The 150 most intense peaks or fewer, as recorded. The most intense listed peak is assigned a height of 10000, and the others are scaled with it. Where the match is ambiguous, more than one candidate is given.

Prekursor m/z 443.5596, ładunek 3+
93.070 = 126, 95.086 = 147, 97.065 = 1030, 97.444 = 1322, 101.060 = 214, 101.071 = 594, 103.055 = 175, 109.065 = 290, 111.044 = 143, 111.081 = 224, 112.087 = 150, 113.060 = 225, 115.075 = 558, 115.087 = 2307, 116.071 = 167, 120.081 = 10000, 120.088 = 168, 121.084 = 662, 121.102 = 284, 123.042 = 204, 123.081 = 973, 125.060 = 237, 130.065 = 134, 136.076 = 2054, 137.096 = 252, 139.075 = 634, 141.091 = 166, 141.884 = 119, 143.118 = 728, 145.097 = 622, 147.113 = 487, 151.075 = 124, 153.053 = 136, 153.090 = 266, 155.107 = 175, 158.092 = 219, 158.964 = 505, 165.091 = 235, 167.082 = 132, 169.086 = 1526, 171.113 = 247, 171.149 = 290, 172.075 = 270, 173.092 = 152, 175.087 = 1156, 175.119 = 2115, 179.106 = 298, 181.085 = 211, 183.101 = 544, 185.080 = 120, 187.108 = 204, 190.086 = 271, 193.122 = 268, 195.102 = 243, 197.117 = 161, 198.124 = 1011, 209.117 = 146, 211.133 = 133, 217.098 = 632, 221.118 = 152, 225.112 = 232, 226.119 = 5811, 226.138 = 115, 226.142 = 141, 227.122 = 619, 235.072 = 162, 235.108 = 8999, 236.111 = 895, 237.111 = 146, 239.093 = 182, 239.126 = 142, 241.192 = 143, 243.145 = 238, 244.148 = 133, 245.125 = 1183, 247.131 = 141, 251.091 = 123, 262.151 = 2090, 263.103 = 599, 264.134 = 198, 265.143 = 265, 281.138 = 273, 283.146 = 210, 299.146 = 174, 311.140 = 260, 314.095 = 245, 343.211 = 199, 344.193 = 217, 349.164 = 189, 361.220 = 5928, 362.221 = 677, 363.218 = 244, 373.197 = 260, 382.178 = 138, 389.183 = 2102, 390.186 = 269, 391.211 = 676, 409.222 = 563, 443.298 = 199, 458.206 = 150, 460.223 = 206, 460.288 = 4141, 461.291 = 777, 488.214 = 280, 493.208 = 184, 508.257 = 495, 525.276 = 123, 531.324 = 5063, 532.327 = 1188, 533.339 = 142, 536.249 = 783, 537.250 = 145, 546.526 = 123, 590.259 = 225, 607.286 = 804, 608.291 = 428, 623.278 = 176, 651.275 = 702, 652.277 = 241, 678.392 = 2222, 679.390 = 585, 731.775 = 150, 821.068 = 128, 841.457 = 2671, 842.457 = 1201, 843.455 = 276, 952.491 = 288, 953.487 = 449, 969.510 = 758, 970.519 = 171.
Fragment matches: 101.071 -> Q immonium; 112.087 -> R-NH3 immonium; 120.081 -> F immonium; 121.084 -> F immonium isotope; 136.076 -> Y immonium; 143.118 -> AV-CO internal; 158.092 -> y1-NH3; 171.113 -> AV internal; 175.119 -> y1; 187.108 -> VS internal; 198.124 -> PQ-CO internal; 226.119 -> PQ internal; 227.122 -> PQ internal isotope; 235.108 -> a2; 236.111 -> a2 isotope; 245.125 -> y2-NH3; 262.151 -> y2; 263.103 -> b2; 283.146 -> YF-CO internal; 311.140 -> YF internal; 343.211 -> y3-H2O; 344.193 -> y3-NH3; 361.220 -> y3; 362.221 -> y3 isotope; 382.178 -> YFA internal; 389.183 -> PQY internal; 390.186 -> PQY internal isotope; 460.223 -> a4; 460.288 -> y4; 461.291 -> y4 isotope; 488.214 -> b4; 525.276 -> y9-NH3++; 531.324 -> y5; 532.327 -> y5 isotope; 536.249 -> FPQY internal; 537.250 -> FPQY internal isotope; 607.286 -> PQYFA internal; 608.291 -> PQYFA internal isotope; 623.278 -> a5; 651.275 -> b5; 652.277 -> b5 isotope; 678.392 -> y6; 679.390 -> y6 isotope; 841.457 -> y7; 842.457 -> y7 isotope; 843.455 -> y7 2nd isotope; 952.491 -> y8-NH3; 969.510 -> y8; 970.519 -> y8 isotope
Possible sequences:
#1 DFPQYFAVVSR (prob. 99%)
Mods: none
Formula: C63H89N15O17
Share of listed intensity explained: 73%
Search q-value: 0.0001

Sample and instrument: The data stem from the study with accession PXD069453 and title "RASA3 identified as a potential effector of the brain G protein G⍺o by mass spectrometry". The sample was sourced from Mus musculus. Cleaved with trypsin. Setup: Q Exactive Plus, HCD.